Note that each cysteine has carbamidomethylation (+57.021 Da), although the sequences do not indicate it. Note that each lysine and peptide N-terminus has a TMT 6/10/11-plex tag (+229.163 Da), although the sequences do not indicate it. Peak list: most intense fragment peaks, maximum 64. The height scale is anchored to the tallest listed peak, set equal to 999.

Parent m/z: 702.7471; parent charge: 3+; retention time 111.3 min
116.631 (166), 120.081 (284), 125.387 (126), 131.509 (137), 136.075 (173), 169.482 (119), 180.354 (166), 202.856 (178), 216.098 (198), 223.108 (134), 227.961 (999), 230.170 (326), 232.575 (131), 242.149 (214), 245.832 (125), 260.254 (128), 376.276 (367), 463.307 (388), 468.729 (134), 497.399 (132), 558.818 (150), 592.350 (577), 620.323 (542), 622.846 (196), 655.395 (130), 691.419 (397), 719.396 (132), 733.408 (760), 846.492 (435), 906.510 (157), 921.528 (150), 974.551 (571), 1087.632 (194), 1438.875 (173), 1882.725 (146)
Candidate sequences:
1. FQDLLQLLSQVESK - 0.99
Modified residues: only the fixed ones | Error: +2.7 ppm | Share of listed intensity explained: 58% | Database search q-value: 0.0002 | Order not shown by the fragments: F1-D3, S9-Q10
Explained peaks: immonium F = 120.081 | int(SQ) = 216.098 | tag ion = 230.170 | int(LQ) = 242.149 | y(1) = 376.276 | y(2) = 463.307 | y(3) = 592.350 | b(3) = 620.323 | y(4) = 691.419 | b(4) = 733.408 | b(5) = 846.492 | y(6) = 906.510 | b(6) = 974.551 | b(7) = 1087.632

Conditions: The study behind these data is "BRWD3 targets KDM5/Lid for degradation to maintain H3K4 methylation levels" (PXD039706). The sample originates from Drosophila melanogaster. Recorded for this sample: material: embryos; time: 18-24 h after egg laying; extract: anti-HA immunoprecipitation; mixed conditions: BRWD3-HA IP and Oregon-R control IP, 3 replicates each. Peptides were produced with trypsin as the protease. Precursors were fragmented using HCD; instrument: Orbitrap Fusion.